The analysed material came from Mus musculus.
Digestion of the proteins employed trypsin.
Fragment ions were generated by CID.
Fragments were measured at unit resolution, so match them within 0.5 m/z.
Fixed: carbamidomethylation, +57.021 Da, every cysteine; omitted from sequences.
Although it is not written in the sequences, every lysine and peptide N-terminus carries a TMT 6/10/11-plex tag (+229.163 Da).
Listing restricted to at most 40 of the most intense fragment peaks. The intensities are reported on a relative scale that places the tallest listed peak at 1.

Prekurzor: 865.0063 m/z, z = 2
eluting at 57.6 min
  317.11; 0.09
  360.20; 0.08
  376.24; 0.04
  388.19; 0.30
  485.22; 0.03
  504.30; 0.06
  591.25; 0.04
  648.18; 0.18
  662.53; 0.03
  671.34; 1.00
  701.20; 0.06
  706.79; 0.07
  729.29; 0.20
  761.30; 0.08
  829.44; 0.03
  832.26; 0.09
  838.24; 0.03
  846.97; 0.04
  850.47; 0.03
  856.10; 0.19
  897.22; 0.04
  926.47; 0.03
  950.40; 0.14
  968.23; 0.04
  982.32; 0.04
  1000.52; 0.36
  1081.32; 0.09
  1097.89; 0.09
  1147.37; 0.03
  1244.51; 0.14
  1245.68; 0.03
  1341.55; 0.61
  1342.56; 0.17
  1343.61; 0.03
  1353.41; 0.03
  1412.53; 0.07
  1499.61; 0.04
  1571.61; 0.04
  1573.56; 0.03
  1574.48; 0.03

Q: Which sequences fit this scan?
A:
#1 SAPPFPAAIGSQK: near certain

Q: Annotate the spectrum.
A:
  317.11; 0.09 b1+
  360.20; 0.08 a2+
  376.24; 0.04 y1+
  388.19; 0.30 b2+
  485.22; 0.03 b3+
  504.30; 0.06 y2+
  591.25; 0.04 y3+
  648.18; 0.18 y4+
  662.53; 0.03 ?
  671.34; 1.00 y11++
  701.20; 0.06 a5+
  706.79; 0.07 y12++
  729.29; 0.20 b5+
  761.30; 0.08 y5+
  829.44; 0.03 ?
  832.26; 0.09 y6+
  838.24; 0.03 ?
  846.97; 0.04 ?
  850.47; 0.03 ?
  856.10; 0.19 precursor-H2O++
  897.22; 0.04 b7+
  926.47; 0.03 ?
  950.40; 0.14 b8-H2O+
  968.23; 0.04 b8+
  982.32; 0.04 y8-H2O+
  1000.52; 0.36 y8+
  1081.32; 0.09 b9+
  1097.89; 0.09 ?
  1147.37; 0.03 y9+
  1244.51; 0.14 y10+
  1245.68; 0.03 y10+ iso1
  1341.55; 0.61 y11+
  1342.56; 0.17 y11+ iso1
  1343.61; 0.03 ?
  1353.41; 0.03 b12+
  1412.53; 0.07 y12+
  1499.61; 0.04 ?
  1571.61; 0.04 ?
  1573.56; 0.03 ?
  1574.48; 0.03 ?

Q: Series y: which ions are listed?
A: y1, y2, y3, y4, y5, y6, y8, y9, y10, y11 and y12.

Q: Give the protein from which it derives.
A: PH and SEC7 domain-containing protein 3 (Psd3, Q2PFD7), residues 890 to 902.

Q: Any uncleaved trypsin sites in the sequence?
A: No.

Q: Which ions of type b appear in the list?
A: b1, b2, b3, b5, b7, b8, b9 and b12.